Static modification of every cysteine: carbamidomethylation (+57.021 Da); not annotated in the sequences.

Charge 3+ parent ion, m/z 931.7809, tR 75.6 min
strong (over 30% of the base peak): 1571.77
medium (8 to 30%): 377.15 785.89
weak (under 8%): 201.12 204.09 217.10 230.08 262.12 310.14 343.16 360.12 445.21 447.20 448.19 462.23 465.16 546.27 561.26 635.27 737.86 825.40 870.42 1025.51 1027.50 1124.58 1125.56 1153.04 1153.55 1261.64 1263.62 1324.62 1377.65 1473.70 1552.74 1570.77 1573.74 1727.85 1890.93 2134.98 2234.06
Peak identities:
y7+: 825.40
y9+ +TV: 1025.51
y10+ +V: 1124.58
y11+ +H: 1261.64
y13+ +PD: 1473.70
y14+ +P: 1570.77
y14++: 785.89
b2+ +FN: 262.12
b3+ +D: 377.15
b5+ +IA: 561.26
y14-H2O+: 1552.74
b3-NH3+: 360.12
internal PPD: 310.14
internal NDI: 343.16
internal PPDH: 447.20
internal DEYG: 465.16
internal PPDHV: 546.27
Potential peptides:
1) FNDIAVDEYGVPPDHVTVFATEAMR (90%)
Backbone bonds with an ion: 9 of 24
Protein: Ppx/GppA phosphatase domain-containing protein (SMACR_04922, A0A8S8ZJN6)

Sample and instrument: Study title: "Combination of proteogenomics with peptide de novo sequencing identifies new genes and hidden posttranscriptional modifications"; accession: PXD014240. Organism of origin: Sordaria macrospora. Conditions of this sample: strain: R19027 (wild type); genotype: wild type; genome: PRJNA391581; material: mycelium; time: 7 days; medium: BMM liquid medium; method: trypsin digestion, pH 8. Digested with trypsin.